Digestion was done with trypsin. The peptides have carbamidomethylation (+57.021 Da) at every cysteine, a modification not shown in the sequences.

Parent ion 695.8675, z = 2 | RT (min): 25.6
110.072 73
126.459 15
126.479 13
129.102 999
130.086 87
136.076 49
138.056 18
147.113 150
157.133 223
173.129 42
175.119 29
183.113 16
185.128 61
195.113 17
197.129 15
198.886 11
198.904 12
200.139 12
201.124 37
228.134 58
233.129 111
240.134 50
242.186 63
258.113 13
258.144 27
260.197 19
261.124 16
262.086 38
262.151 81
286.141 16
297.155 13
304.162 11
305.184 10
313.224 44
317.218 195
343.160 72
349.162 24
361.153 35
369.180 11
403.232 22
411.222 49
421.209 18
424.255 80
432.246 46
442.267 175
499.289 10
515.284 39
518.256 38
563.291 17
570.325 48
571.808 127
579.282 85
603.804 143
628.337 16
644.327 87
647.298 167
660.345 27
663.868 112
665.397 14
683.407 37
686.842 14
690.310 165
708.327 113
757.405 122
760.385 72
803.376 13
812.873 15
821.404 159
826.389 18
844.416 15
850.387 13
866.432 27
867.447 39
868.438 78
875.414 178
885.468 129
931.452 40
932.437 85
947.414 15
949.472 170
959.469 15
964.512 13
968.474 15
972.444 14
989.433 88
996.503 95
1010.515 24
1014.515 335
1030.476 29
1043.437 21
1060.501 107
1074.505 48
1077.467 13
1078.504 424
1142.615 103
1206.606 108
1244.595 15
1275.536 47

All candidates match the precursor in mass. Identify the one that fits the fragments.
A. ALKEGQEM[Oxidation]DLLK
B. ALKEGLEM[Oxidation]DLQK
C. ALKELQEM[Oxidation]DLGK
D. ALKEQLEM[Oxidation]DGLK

D, ALKEQLEM[Oxidation]DGLK.

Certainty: firm
Fragment annotation:
  129.102 y1-H2O
  130.086 y1-NH3
  147.113 y1
  157.133 a2
  185.128 b2
  240.134 internal KE-H2O
  242.186 y2-H2O
  258.144 internal KE
  260.197 y2
  286.141 internal DGL
  313.224 b3
  317.218 y3
  424.255 b4-H2O
  432.246 y4
  442.267 b4
  499.289 internal LKEQ
  515.284 y5-CH4SO
  570.325 b5
  571.808 y10-CH4SO 2+
  579.282 y5
  603.804 y10 2+
  644.327 y6-CH4SO
  660.345 y11 2+
  663.868 precursor-CH4SO 2+
  665.397 b6-H2O
  683.407 b6
  690.310 y6-H2O
  708.327 y6
  757.405 y7-CH4SO
  821.404 y7
  885.468 y8-CH4SO
  931.452 y8-H2O
  932.437 y8-NH3
  949.472 y8
  959.469 b8
  1010.515 b9-CH4SO
  1014.515 y9-CH4SO
  1060.501 y9-H2O
  1074.505 b9
  1078.504 y9
  1206.606 y10